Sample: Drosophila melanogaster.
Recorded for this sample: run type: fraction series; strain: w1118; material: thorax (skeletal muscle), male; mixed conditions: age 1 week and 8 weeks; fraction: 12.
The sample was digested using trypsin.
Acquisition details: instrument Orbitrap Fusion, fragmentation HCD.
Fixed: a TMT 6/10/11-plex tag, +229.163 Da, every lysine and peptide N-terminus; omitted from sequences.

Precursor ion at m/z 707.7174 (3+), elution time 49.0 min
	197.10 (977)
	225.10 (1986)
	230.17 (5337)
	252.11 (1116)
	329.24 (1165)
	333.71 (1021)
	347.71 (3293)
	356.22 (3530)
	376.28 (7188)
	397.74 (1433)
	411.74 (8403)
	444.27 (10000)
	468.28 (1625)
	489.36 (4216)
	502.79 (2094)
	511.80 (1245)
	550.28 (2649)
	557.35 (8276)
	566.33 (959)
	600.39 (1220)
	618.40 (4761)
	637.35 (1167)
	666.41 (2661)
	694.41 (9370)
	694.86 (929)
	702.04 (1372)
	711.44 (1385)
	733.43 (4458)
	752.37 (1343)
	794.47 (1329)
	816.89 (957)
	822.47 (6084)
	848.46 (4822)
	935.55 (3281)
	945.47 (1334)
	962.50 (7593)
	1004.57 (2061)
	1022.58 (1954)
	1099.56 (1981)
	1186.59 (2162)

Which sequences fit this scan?
- VDLHQLSHNDDEIK (very strong)

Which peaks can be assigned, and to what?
{"197.10": "internal SH-CO", "225.10": "internal SH", "230.17": "cleaved tag", "252.11": "internal HN", "329.24": "b1", "347.71": "b4²⁺", "376.28": "y1", "411.74": "b5²⁺", "444.27": "b2", "468.28": "b6²⁺", "489.36": "y2", "502.79": "b7-H2O²⁺", "511.80": "b7²⁺", "550.28": "y7²⁺", "557.35": "b3", "600.39": "y3-H2O", "618.40": "y3", "637.35": "b9²⁺", "666.41": "a4", "694.41": "b4", "694.86": "b10²⁺", "702.04": "p-NH3³⁺", "733.43": "y4", "752.37": "b11²⁺", "794.47": "a5", "816.89": "b12²⁺", "822.47": "b5", "848.46": "y5", "935.55": "b6", "945.47": "y6-NH3", "962.50": "y6", "1004.57": "b7-H2O", "1022.58": "b7", "1099.56": "y7", "1186.59": "y8"}

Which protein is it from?
Elongator complex protein 2 (Elp2, Q7K4B3), residues 249 to 262.

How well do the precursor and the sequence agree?
theoretical_mz=707.7162; error=+1.7 ppm.

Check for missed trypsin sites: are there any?
The peptide contains none.

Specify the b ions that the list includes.
b1, b2, b3, b4, b5, b6, b7, b9, b10, b11 and b12.